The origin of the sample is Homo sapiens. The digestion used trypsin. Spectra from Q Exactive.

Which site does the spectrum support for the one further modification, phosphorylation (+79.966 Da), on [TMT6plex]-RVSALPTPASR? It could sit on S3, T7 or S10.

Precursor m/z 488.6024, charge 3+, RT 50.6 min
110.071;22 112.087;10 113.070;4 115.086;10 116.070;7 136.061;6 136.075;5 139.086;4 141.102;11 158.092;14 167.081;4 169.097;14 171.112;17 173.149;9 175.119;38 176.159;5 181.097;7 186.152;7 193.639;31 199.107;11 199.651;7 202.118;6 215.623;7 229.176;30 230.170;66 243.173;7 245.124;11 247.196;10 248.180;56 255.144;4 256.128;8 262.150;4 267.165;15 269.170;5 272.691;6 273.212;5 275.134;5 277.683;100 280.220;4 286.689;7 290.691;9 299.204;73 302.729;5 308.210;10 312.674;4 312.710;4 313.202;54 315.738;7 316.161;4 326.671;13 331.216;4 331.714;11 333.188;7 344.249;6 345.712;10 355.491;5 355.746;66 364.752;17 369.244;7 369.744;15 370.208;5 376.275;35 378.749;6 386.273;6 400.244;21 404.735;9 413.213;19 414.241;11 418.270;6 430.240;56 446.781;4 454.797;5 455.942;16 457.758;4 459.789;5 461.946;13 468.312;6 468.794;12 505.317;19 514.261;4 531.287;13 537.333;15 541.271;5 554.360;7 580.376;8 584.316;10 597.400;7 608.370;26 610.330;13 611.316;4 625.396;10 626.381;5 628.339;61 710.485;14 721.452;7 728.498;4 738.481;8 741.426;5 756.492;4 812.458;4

The location is S3: [TMT6plex]-RVS[Phospho]ALPTPASR. Ion(s) b3^2+ at 326.671, y5 at 531.287 and y6 at 628.339: match for S3, no match for T7. Placement on S3 fits b3^2+ at 326.671, y4 at 430.240 and y6 at 628.339; placement on S10 does not.

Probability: 99%
Fragment annotation:
ion	m/z
imm R-NH3	112.087
y1-NH3	158.092
y1	175.119
b1^2+	193.639
y4^2+	215.623
tag ion	230.170
b2^2+	243.173
y2-NH3	245.124
internal PAS	256.128
y2	262.150
b3-H3PO4^2+	277.683
b4-H3PO4^2+	313.202
y3-NH3	316.161
b3^2+	326.671
y3	333.188
b5-H3PO4^2+	369.744
b1	386.273
y4-NH3	413.213
b6-H3PO4^2+	418.270
y4	430.240
p-H3PO4^3+	455.942
b2-NH3	468.312
b7-H3PO4^2+	468.794
y5-NH3	514.261
y5	531.287
b3-H3PO4	554.360
y6-H2O	610.330
y6-NH3	611.316
b4-H3PO4	625.396
y6	628.339
b5-H3PO4	738.481
y7	741.426
y8	812.458